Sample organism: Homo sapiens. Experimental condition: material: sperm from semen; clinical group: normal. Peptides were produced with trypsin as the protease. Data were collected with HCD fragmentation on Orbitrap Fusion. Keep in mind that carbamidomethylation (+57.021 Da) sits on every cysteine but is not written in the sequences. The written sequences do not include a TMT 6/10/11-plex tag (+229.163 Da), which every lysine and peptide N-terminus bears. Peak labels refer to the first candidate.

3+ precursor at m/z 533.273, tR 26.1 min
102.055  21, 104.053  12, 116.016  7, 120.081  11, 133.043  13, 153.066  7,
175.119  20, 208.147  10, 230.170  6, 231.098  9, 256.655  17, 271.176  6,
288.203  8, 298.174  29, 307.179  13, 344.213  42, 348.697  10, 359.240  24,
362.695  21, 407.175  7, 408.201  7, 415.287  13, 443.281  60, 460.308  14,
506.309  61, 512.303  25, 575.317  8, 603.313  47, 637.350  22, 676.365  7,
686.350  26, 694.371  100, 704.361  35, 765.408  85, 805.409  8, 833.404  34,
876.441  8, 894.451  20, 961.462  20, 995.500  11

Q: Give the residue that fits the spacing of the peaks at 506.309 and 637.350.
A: A gap of 131.041 fits methionine (M), residue mass 131.040.

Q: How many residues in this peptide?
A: Number of residues: 12.

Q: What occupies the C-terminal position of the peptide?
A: Residue: arginine (R).

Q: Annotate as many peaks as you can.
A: 102.055 -> imm. E, 104.053 -> imm. M, 120.081 -> imm. F, 133.043 -> imm. C(cam), 175.119 -> y1, 230.170 -> intact tag, 231.098 -> int(TE), 271.176 -> y2-NH3, 288.203 -> y2, 344.213 -> b1, 359.240 -> y3, 407.175 -> int(AGMF), 415.287 -> a2, 443.281 -> b2, 506.309 -> y4, 575.317 -> a3, 603.313 -> b3, 637.350 -> y5, 676.365 -> a4, 686.350 -> b4-H2O, 694.371 -> y6, 704.361 -> b4, 765.408 -> y7, 805.409 -> a5, 833.404 -> b5, 876.441 -> y8-H2O, 894.451 -> y8, 961.462 -> b7, 995.500 -> y9

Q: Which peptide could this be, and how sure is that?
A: {"NVCTEAGMFAIR": "99%"}

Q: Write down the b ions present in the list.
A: b1, b2, b3, b4, b5 and b7.

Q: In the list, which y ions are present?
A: y1, y2, y3, y4, y5, y6, y7, y8 and y9.

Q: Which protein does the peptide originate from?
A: 26S proteasome regulatory subunit 10B (PSMC6, P62333), residues 345 to 356.

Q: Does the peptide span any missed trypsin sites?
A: Zero.